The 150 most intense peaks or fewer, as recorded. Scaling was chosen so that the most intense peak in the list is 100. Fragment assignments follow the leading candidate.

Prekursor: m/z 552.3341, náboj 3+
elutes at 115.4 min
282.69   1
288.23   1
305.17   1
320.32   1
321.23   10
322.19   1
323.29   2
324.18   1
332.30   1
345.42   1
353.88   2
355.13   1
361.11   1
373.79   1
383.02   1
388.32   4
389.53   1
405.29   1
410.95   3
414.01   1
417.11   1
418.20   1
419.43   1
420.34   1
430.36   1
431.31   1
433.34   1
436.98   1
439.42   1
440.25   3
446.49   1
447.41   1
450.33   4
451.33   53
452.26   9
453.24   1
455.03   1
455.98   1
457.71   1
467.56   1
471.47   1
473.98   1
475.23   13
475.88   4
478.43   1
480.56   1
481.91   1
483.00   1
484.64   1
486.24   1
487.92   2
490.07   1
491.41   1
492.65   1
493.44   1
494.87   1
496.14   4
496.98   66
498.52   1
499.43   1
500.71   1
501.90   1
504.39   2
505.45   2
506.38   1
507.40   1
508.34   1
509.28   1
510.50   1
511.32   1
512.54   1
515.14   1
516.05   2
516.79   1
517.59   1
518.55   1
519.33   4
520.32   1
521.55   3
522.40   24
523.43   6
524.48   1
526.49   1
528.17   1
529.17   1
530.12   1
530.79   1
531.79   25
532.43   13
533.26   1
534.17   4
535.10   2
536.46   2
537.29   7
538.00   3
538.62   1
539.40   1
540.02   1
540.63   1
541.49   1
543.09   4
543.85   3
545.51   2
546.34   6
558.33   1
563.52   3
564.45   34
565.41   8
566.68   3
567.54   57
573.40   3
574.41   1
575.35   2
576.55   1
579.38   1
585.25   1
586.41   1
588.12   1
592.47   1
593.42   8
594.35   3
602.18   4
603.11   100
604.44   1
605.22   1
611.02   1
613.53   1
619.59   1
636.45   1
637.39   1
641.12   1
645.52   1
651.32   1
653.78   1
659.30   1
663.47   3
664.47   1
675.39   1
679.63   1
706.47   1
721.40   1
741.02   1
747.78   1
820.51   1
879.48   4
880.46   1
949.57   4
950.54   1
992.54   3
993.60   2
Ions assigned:
451.33 y1
522.40 y2
593.42 y3
532.43 y7^2
410.95 b5^2
949.57 b6
475.23 b6^2
531.79 b7^2
567.54 b8^2
603.11 b9^2
504.39 y2-H2O
564.45 a3
452.26 y1 13C
523.43 y2 13C
594.35 y3 13C
950.54 b6 13C
Best candidate: (tmtpro)-SSLEVELAAK(tmtpro)
Chance of being right: 99%
Calculated monoisotopic mass: 1653.9798 Da
Intensity explained: 58%
Cleavages seen: 6 of 9
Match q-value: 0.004
From protein: Homeobox protein cut-like 1 (CUX1, P39880)
Residues: 286-295
Species: Homo sapiens
Order taken from the database: S1-L3, E4-V5

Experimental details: Taxon: Homo sapiens. Protein digestion was performed with trypsin. Recorded with CID fragmentation (instrument: Orbitrap Fusion). Low-resolution MS/MS; allow 0.5 m/z on fragment masses.